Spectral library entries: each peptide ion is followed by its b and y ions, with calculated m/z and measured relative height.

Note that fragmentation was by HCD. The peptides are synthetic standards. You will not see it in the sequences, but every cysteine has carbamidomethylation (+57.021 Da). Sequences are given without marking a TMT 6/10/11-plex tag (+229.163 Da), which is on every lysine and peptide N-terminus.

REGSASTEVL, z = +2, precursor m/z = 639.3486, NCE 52
132.1019,79.0 = y1
231.1703,41.0 = y2
365.7059,43.0 = b5^2
386.2713,73.0 = b1
409.2219,100.0 = b6^2
459.7458,27.0 = b7^2
515.3139,14.0 = b2
524.2670,14.0 = b8^2
572.3354,17.0 = b3
659.3674,45.0 = b4
730.4045,41.0 = b5
817.4365,37.0 = b6
918.4843,17.0 = b7
1047.5269,13.0 = b8

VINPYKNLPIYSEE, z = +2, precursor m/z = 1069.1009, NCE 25
329.2386,28.0 = b1
442.3227,28.0 = b2
527.1984,8.0 = y4
556.3656,38.0 = b3
644.3949,12.0 = b7^2
700.9370,91.0 = b8^2
737.3352,57.0 = y6
749.4633,8.0 = b9^2
791.4218,3.0 = y11^2
806.0054,100.0 = b10^2
816.4817,5.0 = b5
848.4432,2.0 = y12^2
850.4193,9.0 = y7
887.5370,79.0 = b11^2
931.0530,36.0 = b12^2
964.4622,3.0 = y8
995.5743,76.0 = b13^2
1173.7396,5.0 = b6
1287.7825,6.0 = b7
1321.7201,3.0 = y9
1400.8666,22.0 = b8
1581.8362,5.0 = y11
1695.8792,2.0 = y12

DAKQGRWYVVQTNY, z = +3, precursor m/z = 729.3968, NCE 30
182.0812,32.3 = y1
296.1241,38.2 = y2
345.1971,27.9 = b1
387.2497,4.4 = b3^2
397.1718,16.2 = y3
416.2343,2.9 = b2
451.2790,4.4 = b4^2
525.2303,5.9 = y4
557.8403,13.2 = b6^2
650.8799,7.3 = b7^2
732.4116,57.3 = b8^2
781.9458,86.7 = b9^2
831.4800,98.5 = b10^2
895.5093,100.0 = b11^2
921.4966,7.3 = y13^2
946.0331,29.4 = b12^2
1003.0546,29.4 = b13^2

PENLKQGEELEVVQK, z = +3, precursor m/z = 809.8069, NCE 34
376.2757,54.8 = y1
456.2656,23.8 = b2
504.3343,54.8 = y2
520.8289,23.8 = b5^2
570.3085,11.9 = b3
584.8582,23.8 = b6^2
603.4027,52.4 = y3
613.3689,16.7 = b7^2
677.8902,38.1 = b8^2
683.3926,9.5 = b4
702.4711,38.1 = y4
742.4115,66.7 = b9^2
798.9535,40.5 = b10^2
831.5137,23.8 = y5
863.4748,100.0 = b11^2
873.0141,9.5 = y11^2
913.0090,47.6 = b12^2
929.5562,7.1 = y12^2
944.5978,16.7 = y6
962.5432,26.2 = b13^2
986.5776,9.5 = y13^2
1026.5725,9.5 = b14^2
1040.6505,2.4 = b5
1073.6404,7.1 = y7
1259.7045,7.1 = y9
1387.7631,4.8 = y10

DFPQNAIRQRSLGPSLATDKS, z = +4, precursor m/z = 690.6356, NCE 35
345.1971,77.8 = b1
463.3078,100.0 = y2
492.2656,55.6 = b2
571.6513,11.1 = b13^3
578.3347,44.4 = y3
650.3540,11.1 = b9^2
670.7076,22.2 = b16^3
679.3824,77.8 = y4
694.3867,11.1 = b17^3
728.4045,11.1 = b10^2
750.4195,66.7 = y5
756.7589,11.1 = y19^3
766.4115,88.9 = b19^3
805.7817,55.6 = y20^3
950.5356,11.1 = y7

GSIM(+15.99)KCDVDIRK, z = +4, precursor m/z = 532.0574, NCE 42
266.6920,2.0 = y2^2
287.1917,1.0 = b1
323.2341,100.0 = y3^2
374.2237,4.0 = b2
376.2757,10.0 = y1
430.2818,9.0 = y5^2
487.3078,4.0 = b3
633.8329,2.0 = b7^2
634.3431,2.0 = b4
740.8806,2.0 = b9^2
875.4732,2.0 = b11^2

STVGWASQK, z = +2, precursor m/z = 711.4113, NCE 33
317.2022,53.0 = b1
376.2757,83.0 = y1
418.2499,51.0 = b2
504.3343,26.0 = y2
517.3184,71.0 = b3
574.3398,67.0 = b4
591.3663,56.0 = y3
662.4034,64.0 = y4
760.4191,50.0 = b5
831.4562,55.0 = b6
848.4828,35.0 = y5
905.5042,100.0 = y6
918.4882,25.0 = b7
1004.5726,29.0 = y7
1046.5469,17.0 = b8
1105.6204,24.0 = y8

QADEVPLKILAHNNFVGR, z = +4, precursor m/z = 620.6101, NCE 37
120.0811,3.0 = imm(F)
175.1190,9.0 = y1
232.1404,7.0 = y2
331.2088,9.0 = y3
358.2288,10.0 = b1
422.2146,27.0 = y7^2
429.2659,10.0 = b2
457.7332,5.0 = y8^2
478.2773,12.0 = y4
514.2752,2.0 = y9^2
544.2928,40.0 = b3
570.0121,16.0 = y13^3
570.8173,1.0 = y10^2
592.0258,3.0 = b12^3
592.3202,24.0 = y5
603.0350,2.0 = y14^3
630.0400,7.0 = b13^3
668.0544,4.0 = b14^3
670.4030,39.0 = b8^2
673.3354,100.0 = b4
706.3631,43.0 = y6
708.0706,2.0 = y17^3
717.0772,1.0 = b15^3
726.9449,30.0 = b9^2
749.4462,9.0 = y11^2
772.4039,41.0 = b5
783.4870,25.0 = b10^2
805.9882,6.0 = y12^2
819.0056,30.0 = b11^2
843.4220,17.0 = y7
854.5146,41.0 = y13^2
887.5350,1.0 = b12^2
914.4591,20.0 = y8
982.5406,2.0 = b7
1027.5432,7.0 = y9
1061.6022,2.0 = y17^2
1140.6272,3.0 = y10

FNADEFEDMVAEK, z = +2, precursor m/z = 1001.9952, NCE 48
376.2757,72.0 = y1
377.2386,98.0 = b1
491.2816,78.0 = b2
505.3183,24.0 = y2
562.3187,24.0 = b3
576.3555,27.0 = y3
675.4238,6.0 = y4
677.3456,100.0 = b4
806.3882,31.0 = b5
921.4913,2.0 = y6
953.4566,9.0 = b6
1082.4993,5.0 = b7
1197.5261,29.0 = b8
1328.5667,2.0 = b9

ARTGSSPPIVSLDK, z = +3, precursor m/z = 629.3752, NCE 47
229.1579,6.0 = b2^2
279.6817,2.0 = b3^2
301.2073,7.0 = b1
308.1924,14.0 = b4^2
351.7084,12.0 = b5^2
376.2757,100.0 = y1
395.2245,26.0 = b6^2
443.7508,57.0 = b7^2
457.3084,6.0 = b2
491.3027,47.0 = y2
492.2772,69.0 = b8^2
548.8193,10.0 = b9^2
598.3535,22.0 = b10^2
604.3867,18.0 = y3
615.3776,5.0 = b4
691.4188,43.0 = y4
702.4096,6.0 = b5
789.4417,17.0 = b6
790.4872,20.0 = y5
903.5712,4.0 = y6
983.5472,2.0 = b8
1000.6240,2.0 = y7
1097.6768,3.0 = y8

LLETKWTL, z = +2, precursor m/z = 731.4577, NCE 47
132.1019,1.0 = y1
233.1496,2.0 = y2
343.2543,100.0 = b1
419.2289,1.0 = y3
456.3383,44.0 = b2
522.3469,8.0 = b5^2
585.3809,49.0 = b3
615.3865,1.0 = b6^2
686.4286,18.0 = b4
776.4868,5.0 = y4
877.5345,6.0 = y5
1006.5771,4.0 = y6
1119.6611,3.0 = y7